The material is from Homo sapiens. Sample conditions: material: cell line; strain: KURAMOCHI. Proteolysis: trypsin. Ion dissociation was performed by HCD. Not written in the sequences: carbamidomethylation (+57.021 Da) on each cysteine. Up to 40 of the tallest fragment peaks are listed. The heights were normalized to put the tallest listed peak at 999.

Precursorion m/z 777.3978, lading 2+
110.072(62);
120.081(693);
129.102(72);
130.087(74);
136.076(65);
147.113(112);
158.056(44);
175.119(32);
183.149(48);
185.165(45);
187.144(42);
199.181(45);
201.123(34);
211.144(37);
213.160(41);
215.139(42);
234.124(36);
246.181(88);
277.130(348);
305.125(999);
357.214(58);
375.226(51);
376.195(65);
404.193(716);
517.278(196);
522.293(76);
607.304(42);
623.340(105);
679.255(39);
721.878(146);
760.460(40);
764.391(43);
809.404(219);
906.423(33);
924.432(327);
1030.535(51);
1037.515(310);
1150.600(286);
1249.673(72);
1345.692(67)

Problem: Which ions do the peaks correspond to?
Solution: 305.125 (b3+), 404.193 (b4+), 120.081 (F immonium), 277.130 (a3+), 924.432 (y8+), 1037.515 (y9+), 1150.600 (y10+), 809.404 (y7+), 517.278 (b5+), 147.113 (y1+), 623.340 (y5+), 246.181 (y2+), 522.293 (y4+), 130.087 (y1-NH3+), 1249.673 (y11+), 129.102 (y1-H2O+), 376.195 (a4+), 357.214 (y3-H2O+), 375.226 (y3+), 185.165 (VL-CO internal), 158.056 (b2+), 213.160 (VL internal), 906.423 (y8-H2O+)

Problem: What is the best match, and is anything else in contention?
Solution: [Carbamyl]-GGFVLLDGETFEVK, probability 0.99

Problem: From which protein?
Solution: Methanethiol oxidase (SELENBP1, Q13228), residues 161 to 174.